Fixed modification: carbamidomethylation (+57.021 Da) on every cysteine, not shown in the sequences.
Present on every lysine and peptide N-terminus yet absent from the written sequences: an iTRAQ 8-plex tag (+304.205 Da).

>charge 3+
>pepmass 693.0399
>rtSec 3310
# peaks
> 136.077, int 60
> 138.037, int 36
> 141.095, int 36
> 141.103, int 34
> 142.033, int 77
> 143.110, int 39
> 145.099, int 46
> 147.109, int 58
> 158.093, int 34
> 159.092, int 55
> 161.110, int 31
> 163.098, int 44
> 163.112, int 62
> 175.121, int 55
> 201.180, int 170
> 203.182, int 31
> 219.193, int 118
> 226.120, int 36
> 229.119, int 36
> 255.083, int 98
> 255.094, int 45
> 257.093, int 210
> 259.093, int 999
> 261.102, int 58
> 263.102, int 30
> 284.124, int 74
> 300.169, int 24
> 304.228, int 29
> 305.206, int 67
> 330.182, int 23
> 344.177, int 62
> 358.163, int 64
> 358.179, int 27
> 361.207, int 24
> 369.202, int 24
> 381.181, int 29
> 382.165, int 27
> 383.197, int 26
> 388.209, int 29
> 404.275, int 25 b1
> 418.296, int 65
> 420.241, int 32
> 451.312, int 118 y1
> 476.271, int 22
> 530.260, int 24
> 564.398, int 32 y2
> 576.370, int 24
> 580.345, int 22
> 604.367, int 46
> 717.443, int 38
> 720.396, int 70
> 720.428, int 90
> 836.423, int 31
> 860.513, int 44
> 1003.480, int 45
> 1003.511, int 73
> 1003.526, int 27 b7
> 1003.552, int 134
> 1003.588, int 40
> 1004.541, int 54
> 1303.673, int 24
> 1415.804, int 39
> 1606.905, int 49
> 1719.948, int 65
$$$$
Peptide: VEGNALDPDNSPLK (highly likely)
Modifications: only the fixed ones
Calculated mass: 2076.1313 Da
Mass error: -16.1 ppm
Intensity explained: 5%
Bonds covered: 4 of 13
Precursor neutral mass: 2076.098 Da
Order taken from the database: E2-D7, P8-P12

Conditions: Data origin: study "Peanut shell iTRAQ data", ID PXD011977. Organism(s): Arachis hypogaea. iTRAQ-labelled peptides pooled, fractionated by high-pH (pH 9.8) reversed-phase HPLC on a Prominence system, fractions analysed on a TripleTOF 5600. Experimental condition: run type: fraction series; material: shell; extract: high-pH reversed-phase peptide fraction; itraq channels: mixed treatment conditions. Proteolysis was carried out with trypsin. MS instrument: TripleTOF 5600.